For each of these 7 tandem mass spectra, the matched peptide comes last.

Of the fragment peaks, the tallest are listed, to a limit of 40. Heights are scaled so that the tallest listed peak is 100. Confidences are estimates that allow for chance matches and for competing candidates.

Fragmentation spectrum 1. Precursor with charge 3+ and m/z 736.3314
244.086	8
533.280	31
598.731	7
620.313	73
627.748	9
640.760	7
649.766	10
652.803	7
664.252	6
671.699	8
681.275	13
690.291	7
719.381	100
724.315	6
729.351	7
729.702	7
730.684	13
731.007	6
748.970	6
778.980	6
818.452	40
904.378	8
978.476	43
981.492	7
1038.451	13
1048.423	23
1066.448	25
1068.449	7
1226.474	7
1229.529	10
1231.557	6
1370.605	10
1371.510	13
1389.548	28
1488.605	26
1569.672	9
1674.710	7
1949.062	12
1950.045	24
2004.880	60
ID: TTEEDRGNYYC(cam)VVSAWTR
P(correct): 90%
Matched peaks: y6 719.381 | y5 620.313 | y16 2004.880 | y8 978.476 | y7 818.452 | y4 533.280 | b11 1389.548 | b12 1488.605 | b9 1066.448 | b9-H2O 1048.423 | b11-H2O 1371.510 | a9 1038.451 | b10 1229.529 | b13-H2O 1569.672 | y10²⁺ 652.803 | b14 1674.710

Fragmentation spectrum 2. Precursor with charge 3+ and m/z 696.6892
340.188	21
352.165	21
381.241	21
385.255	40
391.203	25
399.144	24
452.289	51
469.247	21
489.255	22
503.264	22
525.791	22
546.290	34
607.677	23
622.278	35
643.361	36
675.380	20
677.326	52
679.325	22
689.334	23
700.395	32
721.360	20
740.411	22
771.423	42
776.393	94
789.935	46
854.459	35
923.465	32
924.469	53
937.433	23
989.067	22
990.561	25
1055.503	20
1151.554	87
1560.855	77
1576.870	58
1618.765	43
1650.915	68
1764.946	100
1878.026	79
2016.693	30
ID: VVVTAPSPDAPMFVMGVNEK
P(correct): 90%
Matched peaks: y7 776.393 | y10 1151.554 | y6 677.326 | b5-H2O 452.289 | y15 1618.765 | y5 546.290 | y8 923.465

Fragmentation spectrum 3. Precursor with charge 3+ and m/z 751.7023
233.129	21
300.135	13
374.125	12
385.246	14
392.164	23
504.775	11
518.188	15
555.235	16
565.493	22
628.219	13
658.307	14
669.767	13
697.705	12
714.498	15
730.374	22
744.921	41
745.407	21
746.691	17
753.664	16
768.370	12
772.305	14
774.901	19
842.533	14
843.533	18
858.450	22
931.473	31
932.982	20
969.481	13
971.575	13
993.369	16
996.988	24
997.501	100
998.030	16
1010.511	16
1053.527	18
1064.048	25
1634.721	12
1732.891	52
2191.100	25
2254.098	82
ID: M(ox)LMEEDPEKYEELLQVIK
P(correct): 85%
Alternative assignments: MLM(ox)EEDPEKYEELLQVIK [5%]
Localization is not certain.
Matched peaks under the best match: y14 1732.891 | y12²⁺ 744.921 | y15²⁺ 931.473 | y16²⁺ 996.988 | b3 392.164 | y14-NH3²⁺ 858.450 | prec-CH4SO³⁺ 730.374 | a2 233.129 | y17²⁺ 1053.527 | y7 842.533 | y8 971.575

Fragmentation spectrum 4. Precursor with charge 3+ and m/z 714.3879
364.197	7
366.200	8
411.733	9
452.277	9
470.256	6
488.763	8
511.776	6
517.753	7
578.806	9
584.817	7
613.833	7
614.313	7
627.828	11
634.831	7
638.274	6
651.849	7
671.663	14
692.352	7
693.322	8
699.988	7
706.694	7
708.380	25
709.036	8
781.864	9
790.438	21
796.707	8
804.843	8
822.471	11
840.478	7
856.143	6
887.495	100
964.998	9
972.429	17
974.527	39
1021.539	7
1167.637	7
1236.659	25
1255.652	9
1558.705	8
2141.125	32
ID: EIKNELLQAQSPPELYLR
P(correct): 90%
Matched peaks: y7 887.495 | y8 974.527 | b11-H2O 1236.659 | prec-H2O³⁺ 708.380 | y6 790.438 | b11²⁺ 627.828 | b7-H2O 822.471 | b7-H2O²⁺ 411.733 | y10-NH3²⁺ 578.806 | b7 840.478 | b5 614.313 | b10 1167.637 | b6²⁺ 364.197 | b9-NH3²⁺ 511.776 | int(NELL) 470.256

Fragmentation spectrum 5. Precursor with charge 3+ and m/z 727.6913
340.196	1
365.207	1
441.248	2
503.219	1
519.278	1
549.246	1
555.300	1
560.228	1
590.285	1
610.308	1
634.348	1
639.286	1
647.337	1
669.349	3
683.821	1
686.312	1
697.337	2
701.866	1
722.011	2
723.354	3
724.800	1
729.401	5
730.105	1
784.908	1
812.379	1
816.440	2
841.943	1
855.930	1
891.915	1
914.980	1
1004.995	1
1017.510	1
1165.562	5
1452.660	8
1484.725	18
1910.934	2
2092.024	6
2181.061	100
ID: TGLKC(cam)HPPLC(cam)SNSPIC(cam)IAR
P(correct): 90%
Matched peaks: prec 2181.061 | y13 1484.725 | b13 1452.660 | y6 729.401 | a6 669.349 | b6 697.337 | prec-NH3³⁺ 722.011 | y7 816.440 | y9 1017.510 | y6²⁺ 365.207 | y4 519.278

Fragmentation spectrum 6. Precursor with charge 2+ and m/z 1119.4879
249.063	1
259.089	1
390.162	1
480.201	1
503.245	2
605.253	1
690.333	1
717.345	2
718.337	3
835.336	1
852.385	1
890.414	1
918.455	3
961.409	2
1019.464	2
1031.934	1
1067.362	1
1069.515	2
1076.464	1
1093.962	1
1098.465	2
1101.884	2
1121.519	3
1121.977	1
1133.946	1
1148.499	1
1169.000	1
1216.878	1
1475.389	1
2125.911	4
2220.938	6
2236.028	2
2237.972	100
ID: LPEYSQTAEEEEDQETPSR
P(correct): 90%
Matched peaks: b6 718.337 | b9 1019.464 | b4 503.245 | y6 717.345 | y8 961.409 | b10 1148.499 | b8 890.414

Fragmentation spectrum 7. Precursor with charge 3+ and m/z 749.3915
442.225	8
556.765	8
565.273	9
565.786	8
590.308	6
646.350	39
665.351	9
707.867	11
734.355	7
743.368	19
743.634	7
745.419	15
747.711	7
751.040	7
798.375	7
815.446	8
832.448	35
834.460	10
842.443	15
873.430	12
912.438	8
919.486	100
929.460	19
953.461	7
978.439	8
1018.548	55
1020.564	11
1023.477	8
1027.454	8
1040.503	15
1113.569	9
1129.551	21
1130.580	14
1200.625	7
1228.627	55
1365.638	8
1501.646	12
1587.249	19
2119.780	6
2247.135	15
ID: TKEQANAVSEAVVSSVNTVANK
P(correct): 90%
Matched peaks: y9 919.486 | y10 1018.548 | b12 1228.627 | y6 646.350 | y8 832.448 | b11 1129.551 | b9 929.460 | b7 743.368 | b8 842.443 | b10-H2O 1040.503 | y7 745.419 | b14²⁺ 707.867 | b11²⁺ 565.273 | b9-NH3 912.438 | b11-NH3²⁺ 556.765 | a12 1200.625

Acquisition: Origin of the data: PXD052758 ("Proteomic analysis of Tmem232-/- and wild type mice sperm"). Sample source (organism): Mus musculus. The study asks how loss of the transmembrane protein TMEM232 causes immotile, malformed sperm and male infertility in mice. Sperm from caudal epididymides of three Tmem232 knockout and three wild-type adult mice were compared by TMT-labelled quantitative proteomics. Enzyme: trypsin. Run on timsTOF Pro. Where isotope peaks gave a fragment's charge, it was converted to its singly charged m/z.